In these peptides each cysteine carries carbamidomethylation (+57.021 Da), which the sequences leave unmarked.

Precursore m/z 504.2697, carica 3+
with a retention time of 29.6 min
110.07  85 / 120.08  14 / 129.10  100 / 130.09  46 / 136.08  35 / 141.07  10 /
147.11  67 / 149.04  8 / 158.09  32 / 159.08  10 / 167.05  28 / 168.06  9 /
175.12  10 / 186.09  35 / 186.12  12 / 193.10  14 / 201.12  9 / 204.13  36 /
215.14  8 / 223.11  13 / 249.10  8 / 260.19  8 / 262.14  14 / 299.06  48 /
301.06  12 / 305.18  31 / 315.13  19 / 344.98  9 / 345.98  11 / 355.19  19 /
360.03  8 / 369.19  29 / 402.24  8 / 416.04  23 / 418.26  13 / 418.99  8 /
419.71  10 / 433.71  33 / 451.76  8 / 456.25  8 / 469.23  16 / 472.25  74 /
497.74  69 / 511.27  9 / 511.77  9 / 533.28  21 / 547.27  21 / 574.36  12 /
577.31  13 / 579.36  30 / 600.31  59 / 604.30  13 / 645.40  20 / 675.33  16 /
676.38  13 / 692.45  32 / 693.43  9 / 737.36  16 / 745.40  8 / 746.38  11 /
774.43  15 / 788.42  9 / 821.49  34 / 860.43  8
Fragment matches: 147.11 = y1 +K | 204.13 = y2 +G | 305.18 = y3 +T | 418.26 = y4 +L | 574.36 = y6 +GV | 645.40 = y7 +A | 774.43 = y8 +E | 456.25 = y9^2 +H | 472.25 = b4 | 600.31 = b5 +Q | 737.36 = b6 +H | 369.19 = b6^2 | 433.71 = b7^2 +E | 469.23 = b8^2 +A | 497.74 = b9^2 +G | 547.27 = b10^2 +V | 129.10 = y1-18 | 130.09 = y1-17 | 186.12 = y2-18 | 201.12 = y4-17^2 | 511.27 = y10-18^2 | 511.77 = y10-17^2 | 141.07 = internal-TG-18 | 159.08 = internal-TG | 215.14 = internal-LT | 110.07 = immonium H
Call: RLSN(+0.98)QHEAGVLTGK (prob. 0.85)
Formula: C63H107N21O22 | Calculated mass: 1509.7900 Da | Precursor error: -1.8 ppm | Share of listed intensity explained: 57% | Precursor neutral mass: 1509.787 Da

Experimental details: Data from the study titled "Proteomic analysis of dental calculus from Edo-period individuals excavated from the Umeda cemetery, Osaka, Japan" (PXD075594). Sample details: organism: Homo sapiens; material: dental calculus (archaeological). Digestion enzyme: trypsin. How were the spectra acquired? On Q Exactive Plus, using HCD.